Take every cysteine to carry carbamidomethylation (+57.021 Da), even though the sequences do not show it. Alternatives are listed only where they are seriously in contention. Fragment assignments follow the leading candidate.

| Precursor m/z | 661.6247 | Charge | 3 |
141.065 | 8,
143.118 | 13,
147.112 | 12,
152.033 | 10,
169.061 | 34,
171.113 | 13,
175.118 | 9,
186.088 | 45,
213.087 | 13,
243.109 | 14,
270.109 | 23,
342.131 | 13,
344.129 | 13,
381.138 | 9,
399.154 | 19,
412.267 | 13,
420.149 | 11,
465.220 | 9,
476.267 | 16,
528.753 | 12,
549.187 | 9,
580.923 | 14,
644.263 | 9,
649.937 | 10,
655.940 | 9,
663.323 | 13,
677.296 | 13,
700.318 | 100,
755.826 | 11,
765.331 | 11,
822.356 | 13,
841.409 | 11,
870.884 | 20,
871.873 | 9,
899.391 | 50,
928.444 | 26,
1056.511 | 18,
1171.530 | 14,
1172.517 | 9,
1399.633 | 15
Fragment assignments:
y1 +K 147.112
y3 +HK 412.267
y7 841.409
y8 +S 928.444
y10 +GA 1056.511
y10(2+) 528.753
y11 +D 1171.530
y13 +PM 1399.633
y13(2+) 700.318
y15(2+) +DE 822.356
y16(2+) +P 870.884
y16(3+) 580.923
y17(2+) +G 899.391
b2 +GQ 186.088
b3 +G 243.109
y14-H2O(2+) 755.826
b2-NH3 169.061
precursor-NH3(3+) 655.940
int PD 213.087
int GPD 270.109
int PDE 342.131
int PMD 344.129
int GPDE 399.154
Putative IDs:
1. GQGPDEPMDGASGENEHKK | 0.99
Bonds covered: 10 of 18
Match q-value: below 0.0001
Protein: Inositol 1,4,5-trisphosphate-gated calcium channel ITPR1 (Itpr1, P11881)
Residues: 1136-1154

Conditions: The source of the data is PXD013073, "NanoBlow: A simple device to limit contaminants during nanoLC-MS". The analysed material came from Mus musculus. Sample details: material: brain tryptic digest; dose: 100 ng peptide injected. Protease: trypsin. Instrument used: Q Exactive. Fragmentation used: HCD.